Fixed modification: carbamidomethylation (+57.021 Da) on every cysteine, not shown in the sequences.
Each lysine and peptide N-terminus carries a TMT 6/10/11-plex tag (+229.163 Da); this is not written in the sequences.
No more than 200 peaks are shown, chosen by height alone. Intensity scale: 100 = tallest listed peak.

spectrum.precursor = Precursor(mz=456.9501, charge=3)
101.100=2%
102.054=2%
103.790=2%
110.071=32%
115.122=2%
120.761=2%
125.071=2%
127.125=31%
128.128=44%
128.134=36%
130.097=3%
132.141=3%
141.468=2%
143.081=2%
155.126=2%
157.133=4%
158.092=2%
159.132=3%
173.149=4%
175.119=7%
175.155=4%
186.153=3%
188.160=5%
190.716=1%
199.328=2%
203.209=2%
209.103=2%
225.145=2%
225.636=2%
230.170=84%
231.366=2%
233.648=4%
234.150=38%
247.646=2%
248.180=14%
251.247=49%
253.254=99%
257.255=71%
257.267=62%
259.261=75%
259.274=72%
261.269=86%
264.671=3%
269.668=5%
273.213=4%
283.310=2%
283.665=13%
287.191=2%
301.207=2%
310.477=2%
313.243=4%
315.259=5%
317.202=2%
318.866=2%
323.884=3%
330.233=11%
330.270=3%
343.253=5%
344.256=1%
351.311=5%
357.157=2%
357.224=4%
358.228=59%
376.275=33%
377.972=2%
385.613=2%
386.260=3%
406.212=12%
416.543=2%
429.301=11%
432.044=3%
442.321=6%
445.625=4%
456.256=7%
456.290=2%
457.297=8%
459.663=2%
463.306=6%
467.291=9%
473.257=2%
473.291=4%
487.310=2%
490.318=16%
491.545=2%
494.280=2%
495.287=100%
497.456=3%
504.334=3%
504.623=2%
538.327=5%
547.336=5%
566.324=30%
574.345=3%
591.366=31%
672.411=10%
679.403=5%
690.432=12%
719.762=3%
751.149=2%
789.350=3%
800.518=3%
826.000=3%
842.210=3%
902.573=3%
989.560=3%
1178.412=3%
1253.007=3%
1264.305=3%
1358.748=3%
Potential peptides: {"QHAIVTNK": "99%"}
Mods: only the fixed ones
Elemental formula: C55[13C]8H107N15[15N]2O16
Mass error: -0.4 ppm
Share of listed intensity explained: 40%
Bonds covered: 7 of 7
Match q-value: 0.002
Protein: Kinesin-like protein 6 (MGAL_10B046120, A0A8B6DI88)
Position in protein: 510-517
Taxon: Mytilus galloprovincialis
Measured neutral mass: 1367.828 Da
Stretches of unproven order: none
Interpreted peaks:
* 110.071 = immonium H
* 127.125 = reporter ion
* 128.128 = reporter ion
* 128.134 = reporter ion
* 230.170 = intact tag
* 283.665 = b3++
* 330.233 = a1
* 358.228 = b1
* 376.275 = y1
* 467.291 = a2
* 473.291 = y2-NH3
* 490.318 = y2
* 495.287 = b2
* 538.327 = a3
* 566.324 = b3
* 574.345 = y3-NH3
* 591.366 = y3
* 679.403 = b4
* 690.432 = y4

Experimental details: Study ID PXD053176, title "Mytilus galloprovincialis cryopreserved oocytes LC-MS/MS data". Sample from Mytilus galloprovincialis. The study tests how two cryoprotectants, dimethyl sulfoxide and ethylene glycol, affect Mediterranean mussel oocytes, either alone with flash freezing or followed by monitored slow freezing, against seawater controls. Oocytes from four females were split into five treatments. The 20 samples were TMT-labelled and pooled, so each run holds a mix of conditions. Experimental condition: material: oocytes; multiplexed conditions: seawater control, DMSO 1.5 M, ethylene glycol 1.5 M, each cryoprotectant with flash freezing or monitored slow freezing; fraction: 5. Proteins were subjected to digestion with trypsin. Data were collected on LTQ Orbitrap Elite.